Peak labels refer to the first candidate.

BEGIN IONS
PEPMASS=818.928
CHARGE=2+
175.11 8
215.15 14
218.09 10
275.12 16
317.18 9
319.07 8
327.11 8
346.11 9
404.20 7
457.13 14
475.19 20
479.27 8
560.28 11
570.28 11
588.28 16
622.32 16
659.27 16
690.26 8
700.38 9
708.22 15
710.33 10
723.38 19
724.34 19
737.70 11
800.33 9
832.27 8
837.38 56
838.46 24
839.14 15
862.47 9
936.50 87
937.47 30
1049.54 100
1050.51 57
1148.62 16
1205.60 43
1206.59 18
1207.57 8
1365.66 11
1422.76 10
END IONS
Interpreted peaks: {"175.11": "y1 +R", "622.32": "y5", "723.38": "y6 +T", "837.38": "y7 +N", "936.50": "y8 +V", "1049.54": "y9 +I", "1148.62": "y10 +V", "1205.60": "y11 +G", "1365.66": "y12 +C(cam)", "1422.76": "y13 +G", "215.15": "b2 +LT", "588.28": "b6", "800.33": "b8 +IV", "570.28": "b6-H2O", "404.20": "a4", "560.28": "a6", "838.46": "y7 M+1", "937.47": "y8 M+1", "1050.51": "y9 M+1", "1206.59": "y11 M+1"}
Assignment: LTGC(cam)GVIVNTSFNVR - 99%
Share of listed intensity explained: 71%
Backbone bonds with an ion: 10 of 14
Source protein: Carbamoyltransferase (Tery_1703, Q114V6)
Residues: 585-599
Taxon: Trichodesmium erythraeum

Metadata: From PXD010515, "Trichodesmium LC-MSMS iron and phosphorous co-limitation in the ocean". Origin (species): Trichodesmium erythraeum IMS101. Recorded for this sample: strain: IMS101. The proteins underwent trypsin digestion. Instrument | Orbitrap Fusion. The fragment scans are low resolution (about ±0.5 m/z).